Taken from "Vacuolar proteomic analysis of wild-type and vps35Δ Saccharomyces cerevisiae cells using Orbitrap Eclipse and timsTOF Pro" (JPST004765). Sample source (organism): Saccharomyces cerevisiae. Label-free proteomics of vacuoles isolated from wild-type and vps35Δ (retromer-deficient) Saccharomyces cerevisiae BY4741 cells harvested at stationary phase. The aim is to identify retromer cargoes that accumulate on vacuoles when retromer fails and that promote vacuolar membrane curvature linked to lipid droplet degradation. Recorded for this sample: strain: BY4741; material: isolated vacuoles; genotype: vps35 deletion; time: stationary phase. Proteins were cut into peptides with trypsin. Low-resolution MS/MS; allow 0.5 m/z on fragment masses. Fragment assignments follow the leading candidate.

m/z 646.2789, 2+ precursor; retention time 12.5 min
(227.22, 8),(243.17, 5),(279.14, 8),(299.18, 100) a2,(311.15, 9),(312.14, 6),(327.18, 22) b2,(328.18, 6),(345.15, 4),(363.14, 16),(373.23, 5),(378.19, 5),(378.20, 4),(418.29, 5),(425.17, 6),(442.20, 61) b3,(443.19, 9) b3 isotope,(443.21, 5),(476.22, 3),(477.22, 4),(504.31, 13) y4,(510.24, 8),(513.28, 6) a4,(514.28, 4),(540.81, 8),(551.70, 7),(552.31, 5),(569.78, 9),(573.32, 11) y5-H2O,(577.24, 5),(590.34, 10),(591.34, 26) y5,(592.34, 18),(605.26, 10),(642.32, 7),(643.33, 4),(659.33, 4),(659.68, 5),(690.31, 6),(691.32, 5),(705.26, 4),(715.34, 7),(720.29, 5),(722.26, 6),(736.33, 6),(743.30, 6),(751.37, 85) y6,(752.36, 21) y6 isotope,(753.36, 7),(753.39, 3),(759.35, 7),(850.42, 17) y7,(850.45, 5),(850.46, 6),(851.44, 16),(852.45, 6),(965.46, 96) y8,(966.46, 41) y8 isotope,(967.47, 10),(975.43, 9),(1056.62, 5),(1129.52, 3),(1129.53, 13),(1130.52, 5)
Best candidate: YYDVC(cam)SDIEK - 0.99
Mass error: -0.4 ppm | Matched intensity: 59% | Protein: Hexokinase-2 (HXK2, P04807) | Protein positions: 240-249 | Taxon: Saccharomyces cerevisiae | Observed mass: 1290.543 Da | Residues the ladder does not order: D7-K10